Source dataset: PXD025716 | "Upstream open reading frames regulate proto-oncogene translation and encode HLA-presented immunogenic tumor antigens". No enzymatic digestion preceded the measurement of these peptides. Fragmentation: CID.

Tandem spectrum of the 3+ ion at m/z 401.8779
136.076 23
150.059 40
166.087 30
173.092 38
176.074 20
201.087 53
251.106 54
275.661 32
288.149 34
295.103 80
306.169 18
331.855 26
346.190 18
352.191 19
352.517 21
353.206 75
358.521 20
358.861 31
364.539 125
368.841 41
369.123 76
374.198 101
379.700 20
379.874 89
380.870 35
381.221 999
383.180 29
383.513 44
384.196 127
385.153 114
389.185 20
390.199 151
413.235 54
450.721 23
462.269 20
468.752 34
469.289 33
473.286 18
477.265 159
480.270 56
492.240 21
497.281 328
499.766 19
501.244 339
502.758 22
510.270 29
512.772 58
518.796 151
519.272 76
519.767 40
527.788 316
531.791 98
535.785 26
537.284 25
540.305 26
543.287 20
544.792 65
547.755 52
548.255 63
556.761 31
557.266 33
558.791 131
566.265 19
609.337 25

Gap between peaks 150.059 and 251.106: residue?
The gap is 101.047, which matches threonine (T), residue mass 101.048.

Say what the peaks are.
ion	m/z
imm(Y)	136.076
y1	150.059
y2	251.106
b4^2+	306.169
y6-H2O^2+	352.191
b6^2+	413.235
b7-NH3^2+	468.752
b7^2+	477.265
b8-NH3^2+	519.272
b8^2+	527.788

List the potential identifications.
1) YRYKTIQTM (confidence 0.99)

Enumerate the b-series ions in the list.
b4, b6, b7 and b8.